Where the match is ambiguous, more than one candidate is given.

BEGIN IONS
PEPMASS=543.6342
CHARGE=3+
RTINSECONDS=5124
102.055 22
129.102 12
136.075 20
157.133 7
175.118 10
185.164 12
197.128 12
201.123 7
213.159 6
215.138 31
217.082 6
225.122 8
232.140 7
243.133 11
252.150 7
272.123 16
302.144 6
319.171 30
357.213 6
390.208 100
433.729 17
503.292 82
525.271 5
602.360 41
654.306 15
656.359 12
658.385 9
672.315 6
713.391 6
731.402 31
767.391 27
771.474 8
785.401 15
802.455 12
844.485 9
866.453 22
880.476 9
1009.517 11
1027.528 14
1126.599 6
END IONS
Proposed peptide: ELEGKDILEVLASGR
Match confidence: 65%
Alternatives: ELEGKDILEVIASGR 30%
Mass alone cannot separate the I and L versions.
Assignments, taking the likeliest candidate: 102.055: a1, 175.118: y1, 185.164: int. VL-CO, 213.159: int. VL, 215.138: a2, 225.122: b2-H2O, 232.140: y2, 243.133: b2, 252.150: y5²⁺, 302.144: y3-NH3, 319.171: y3, 357.213: int. KDI, 390.208: y4, 503.292: y5, 602.360: y6, 654.306: b6-H2O, 672.315: b6, 713.391: y7-H2O, 731.402: y7, 767.391: b7-H2O, 785.401: b7, 844.485: y8, 880.476: b8-H2O, 1009.517: b9-H2O, 1027.528: b9, 1126.599: b10

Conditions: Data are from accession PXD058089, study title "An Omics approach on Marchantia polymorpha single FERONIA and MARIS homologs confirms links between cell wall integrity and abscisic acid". The material is from Marchantia polymorpha. Sample details: run type: fraction series; material: thallus with rhizoids; pooled conditions: Tak-1, Tak-2, Mpfer-1, Mpmri-1; extract: strong cation exchange fractionation; fraction: SCX fraction 8. Enzymatic digestion was performed using trypsin. The fragmentation method was HCD, and the measurements were made on Q Exactive Plus.